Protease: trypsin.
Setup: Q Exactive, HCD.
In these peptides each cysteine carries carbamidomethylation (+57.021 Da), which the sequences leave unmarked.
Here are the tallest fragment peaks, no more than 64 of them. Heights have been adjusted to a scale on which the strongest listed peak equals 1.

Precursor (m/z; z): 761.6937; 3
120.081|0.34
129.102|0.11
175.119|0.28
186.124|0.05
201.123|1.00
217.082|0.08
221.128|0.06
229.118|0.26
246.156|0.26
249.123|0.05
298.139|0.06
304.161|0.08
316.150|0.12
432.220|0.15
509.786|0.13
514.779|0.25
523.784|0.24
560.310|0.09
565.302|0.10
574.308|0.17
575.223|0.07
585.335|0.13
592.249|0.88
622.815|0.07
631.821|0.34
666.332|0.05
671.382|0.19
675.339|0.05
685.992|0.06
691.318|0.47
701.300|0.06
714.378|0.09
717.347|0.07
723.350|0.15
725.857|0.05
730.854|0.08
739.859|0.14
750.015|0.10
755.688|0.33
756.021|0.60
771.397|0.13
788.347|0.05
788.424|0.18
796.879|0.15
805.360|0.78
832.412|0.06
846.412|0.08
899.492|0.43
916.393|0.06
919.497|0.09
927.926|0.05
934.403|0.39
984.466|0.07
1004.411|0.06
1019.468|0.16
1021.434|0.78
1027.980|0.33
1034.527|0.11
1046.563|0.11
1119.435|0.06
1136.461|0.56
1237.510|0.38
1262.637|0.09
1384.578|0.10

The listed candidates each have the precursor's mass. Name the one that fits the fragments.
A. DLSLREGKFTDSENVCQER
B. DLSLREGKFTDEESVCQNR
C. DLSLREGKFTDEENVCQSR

The peptide is DLSLREGKFTDSENVCQER (A). Matched b and y fragment ions: 29 for A, 19 for B and 19 for C.

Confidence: very strong, 99%
Peaks accounted for:
120.081 → F immonium
175.119 → y1
186.124 → internal GK
201.123 → a2
217.082 → internal TD
221.128 → internal FT-CO
229.118 → b2
249.123 → internal FT
298.139 → b3-H2O
304.161 → y2
316.150 → b3
432.220 → y3
514.779 → b9-H2O++
523.784 → b9++
565.302 → b10-H2O++
574.308 → b10++
575.223 → y4-NH3
585.335 → b5
592.249 → y4
622.815 → b11-H2O++
631.821 → b11++
666.332 → b12-H2O++
675.339 → b12++
691.318 → y5
714.378 → b6
723.350 → y18+++
730.854 → b13-H2O++
739.859 → b13++
755.688 → precursor-H2O+++
756.021 → precursor-NH3+++
771.397 → b7
796.879 → b14++
805.360 → y6
846.412 → b15++
899.492 → b8
916.393 → y7-H2O
927.926 → y15++
934.403 → y7
984.466 → y16++
1004.411 → y8-NH3
1019.468 → y17-NH3++
1021.434 → y8
1027.980 → y17++
1046.563 → b9
1119.435 → y9-NH3
1136.461 → y9
1237.510 → y10
1262.637 → b11
1384.578 → y11